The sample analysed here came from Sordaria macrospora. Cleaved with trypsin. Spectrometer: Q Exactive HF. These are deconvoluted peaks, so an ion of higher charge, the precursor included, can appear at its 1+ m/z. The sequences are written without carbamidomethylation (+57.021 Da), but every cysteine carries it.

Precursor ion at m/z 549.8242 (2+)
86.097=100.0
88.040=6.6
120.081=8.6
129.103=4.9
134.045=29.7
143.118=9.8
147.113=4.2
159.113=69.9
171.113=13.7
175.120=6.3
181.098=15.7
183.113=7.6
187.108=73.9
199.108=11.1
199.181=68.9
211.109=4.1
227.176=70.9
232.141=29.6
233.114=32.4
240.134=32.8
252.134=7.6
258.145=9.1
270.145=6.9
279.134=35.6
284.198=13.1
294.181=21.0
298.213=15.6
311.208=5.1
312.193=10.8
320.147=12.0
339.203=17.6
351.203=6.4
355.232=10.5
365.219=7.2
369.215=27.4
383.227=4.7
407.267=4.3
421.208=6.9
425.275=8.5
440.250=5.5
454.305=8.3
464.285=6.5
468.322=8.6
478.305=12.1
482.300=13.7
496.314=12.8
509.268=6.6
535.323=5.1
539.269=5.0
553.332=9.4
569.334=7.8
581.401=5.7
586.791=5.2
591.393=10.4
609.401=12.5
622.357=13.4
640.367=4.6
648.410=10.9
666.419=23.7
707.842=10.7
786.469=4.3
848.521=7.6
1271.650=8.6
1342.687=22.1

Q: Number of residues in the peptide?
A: Number of residues: 11.

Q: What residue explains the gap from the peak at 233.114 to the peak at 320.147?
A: Delta = 87.033; match: serine (S) (residue mass 87.032).

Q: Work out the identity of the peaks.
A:
m/z 134.05: y1 +D
m/z 233.11: y2 +V
m/z 320.15: y3 +S
m/z 227.18: b2 +LL
m/z 298.21: b3 +A
m/z 496.31: b5 +PT
m/z 609.40: b6 +I
m/z 666.42: b7 +G
m/z 478.31: b5-H2O
m/z 591.39: b6-H2O
m/z 648.41: b7-H2O
m/z 848.52: b9-H2O
m/z 199.18: a2
m/z 468.32: a5
m/z 581.40: a6
m/z 240.13: internal-GIS-H2O
m/z 252.13: internal-APT-H2O
m/z 258.15: internal-GIS
m/z 270.15: internal-APT
m/z 284.20: internal-IGI
m/z 294.18: internal-PTI-H2O
m/z 312.19: internal-PTI
m/z 369.22: internal-PTIG
m/z 383.23: internal-LAPT
m/z 482.30: internal-PTIGI
m/z 569.33: internal-PTIGIS
m/z 86.10: L/I immonium
m/z 88.04: D immonium

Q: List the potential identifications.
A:
1. LLAPTIGISVD, 99%

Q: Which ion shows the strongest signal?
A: The signal at m/z 86.097 is annotated L/I immonium: the immonium ion of leucine or isoleucine.

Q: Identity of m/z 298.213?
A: mz=298.213; ion=b3; description=the first 3 residues (LLA), charge 1+

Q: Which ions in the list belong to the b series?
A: b2, b3, b5, b6 and b7.